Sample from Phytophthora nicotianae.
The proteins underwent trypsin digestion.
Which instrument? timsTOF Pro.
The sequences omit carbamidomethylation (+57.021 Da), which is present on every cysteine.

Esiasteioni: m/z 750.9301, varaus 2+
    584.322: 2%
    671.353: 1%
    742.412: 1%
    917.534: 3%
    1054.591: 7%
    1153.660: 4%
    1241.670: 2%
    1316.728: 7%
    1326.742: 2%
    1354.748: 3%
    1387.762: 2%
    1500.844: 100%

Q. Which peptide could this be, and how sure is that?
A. IAYVHSLKEEAIK
P(correct): 0.99
Alternatives: n/a

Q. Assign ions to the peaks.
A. [(584.322, "b5"), (671.353, "b6"), (742.412, "parent-17^2"), (917.534, "y8"), (1054.591, "y9"), (1153.660, "y10"), (1316.728, "y11"), (1326.742, "a12"), (1354.748, "b12"), (1387.762, "y12"), (1500.844, "parent")]

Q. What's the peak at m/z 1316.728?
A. You are looking at y11 at m/z 1316.728, which corresponds to the last 11 residues (YVHSLKEEAIK), charge 1+.

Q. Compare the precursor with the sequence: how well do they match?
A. The computed m/z is 750.9247; the error is therefore +7.2 ppm.

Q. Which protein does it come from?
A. Stomatin protein (AM587_10008372, W2MCM2), residues 101 to 113; it is shared, with other genes numbering 2.